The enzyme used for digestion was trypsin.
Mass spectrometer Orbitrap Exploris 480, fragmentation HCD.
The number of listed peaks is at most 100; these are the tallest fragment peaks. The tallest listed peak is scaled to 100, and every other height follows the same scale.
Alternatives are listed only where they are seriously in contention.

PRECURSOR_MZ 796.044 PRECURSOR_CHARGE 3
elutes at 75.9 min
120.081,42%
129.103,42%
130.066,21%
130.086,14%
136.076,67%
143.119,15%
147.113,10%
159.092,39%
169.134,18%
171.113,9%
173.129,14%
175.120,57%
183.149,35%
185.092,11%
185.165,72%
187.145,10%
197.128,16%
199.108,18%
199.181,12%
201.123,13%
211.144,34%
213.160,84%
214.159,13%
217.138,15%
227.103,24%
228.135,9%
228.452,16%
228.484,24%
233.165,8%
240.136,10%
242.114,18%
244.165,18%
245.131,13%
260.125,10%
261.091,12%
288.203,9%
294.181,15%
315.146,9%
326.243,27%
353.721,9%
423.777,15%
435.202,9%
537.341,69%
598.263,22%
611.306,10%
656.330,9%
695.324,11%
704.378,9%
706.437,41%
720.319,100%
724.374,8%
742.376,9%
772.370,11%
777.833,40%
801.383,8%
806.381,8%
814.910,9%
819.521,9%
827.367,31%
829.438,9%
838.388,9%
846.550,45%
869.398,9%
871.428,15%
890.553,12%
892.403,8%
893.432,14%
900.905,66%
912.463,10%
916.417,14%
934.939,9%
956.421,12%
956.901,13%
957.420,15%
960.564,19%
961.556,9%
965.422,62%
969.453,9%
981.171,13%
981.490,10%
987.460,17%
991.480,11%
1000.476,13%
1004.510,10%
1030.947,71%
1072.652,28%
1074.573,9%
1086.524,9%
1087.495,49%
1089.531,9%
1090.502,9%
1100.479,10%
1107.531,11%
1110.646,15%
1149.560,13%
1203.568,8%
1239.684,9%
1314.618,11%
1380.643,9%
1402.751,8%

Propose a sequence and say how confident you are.
* VLLMEFVDGGQVNDRDYMER [firm]

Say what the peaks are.
y1 +R at 175.120, y3 +ME at 435.202, y4 +Y at 598.263, y6 +RD at 869.398, y12++ at 720.319, y13++ +D at 777.833, y14++ +V at 827.367, y15++ +F at 900.905, y16++ +E at 965.422, y17++ +M at 1030.947, y18++ +L at 1087.495, b2 +VL at 213.160, b3 +L at 326.243, b9 at 1004.510, y16-H2O++ at 956.421, y16-NH3++ at 956.901, a2 at 185.165, int. LM-CO at 217.138, int. QV at 228.135, int. LM at 245.131, int. ME at 261.091, Imm-F at 120.081, Imm-Y at 136.076
Probable co-eluting peptide: TTGIVMDSGDGVTHTVPIYEGYALPHAILR/4 at m/z 796.66, with b3 at 260.125, y2 at 288.203, y6 at 706.437, y7 at 819.521, y8 at 890.553, y10 at 1110.646, y11 at 1239.684, y12 at 1402.751